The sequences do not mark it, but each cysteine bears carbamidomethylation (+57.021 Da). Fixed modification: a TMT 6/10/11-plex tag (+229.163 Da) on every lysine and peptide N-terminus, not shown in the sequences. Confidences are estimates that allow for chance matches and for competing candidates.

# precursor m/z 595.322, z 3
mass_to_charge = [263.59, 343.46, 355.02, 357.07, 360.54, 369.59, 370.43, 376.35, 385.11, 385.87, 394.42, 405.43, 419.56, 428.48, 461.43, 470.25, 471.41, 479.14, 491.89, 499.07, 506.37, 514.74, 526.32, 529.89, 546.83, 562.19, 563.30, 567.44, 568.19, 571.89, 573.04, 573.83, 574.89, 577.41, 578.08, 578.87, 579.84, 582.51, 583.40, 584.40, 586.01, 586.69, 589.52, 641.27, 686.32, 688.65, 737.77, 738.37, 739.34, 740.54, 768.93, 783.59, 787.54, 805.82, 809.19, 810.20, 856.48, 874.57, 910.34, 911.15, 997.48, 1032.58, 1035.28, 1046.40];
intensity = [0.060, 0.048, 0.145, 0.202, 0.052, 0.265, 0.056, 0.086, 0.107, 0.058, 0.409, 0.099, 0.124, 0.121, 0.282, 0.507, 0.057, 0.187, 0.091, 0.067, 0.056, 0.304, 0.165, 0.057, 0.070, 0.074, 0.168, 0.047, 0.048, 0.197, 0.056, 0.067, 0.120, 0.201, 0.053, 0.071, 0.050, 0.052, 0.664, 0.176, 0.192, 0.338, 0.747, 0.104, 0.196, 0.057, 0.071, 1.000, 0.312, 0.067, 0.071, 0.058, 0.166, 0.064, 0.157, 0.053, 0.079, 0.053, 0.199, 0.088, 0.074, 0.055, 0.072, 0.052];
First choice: ALGTNTSTAPN[Deamidated]HTLR
Posterior probability: 0.98
Alternatives: none in contention
PTMs: deamidation on N11
Molecular formula: C72[13C]4H127N22[15N]O26
Intensity explained: 49%
Organism: Mus musculus
Stretches of unproven order: A1-N5, H12-R15
Interpreted peaks:
738.37 y6
589.52 precursor-H2O 3+
394.42 b6 2+
739.34 y6 13C
514.74 b9-H2O 2+
369.59 y6 2+
910.34 y8
686.32 b5
479.14 b8-H2O 2+
563.30 b10-H2O 2+
787.54 b6
526.32 y4
809.19 y7
641.27 y5
405.43 y7 2+
911.15 y8 13C
856.48 b7-H2O
997.48 y9
263.59 y4 2+
810.20 y7 13C
874.57 b7
1046.40 b9

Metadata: Species listed for the study: Homo sapiens and Mus musculus. Conditions of this sample: material: hippocampus; tmt channels: Ubqln2 knockout and wild type littermates mixed; method: TMT10-plex SPS-MS3, Orbitrap Fusion; fraction: 2. The proteins underwent trypsin digestion. Ions fragmented via CID. Fragment tolerance: 0.5 m/z.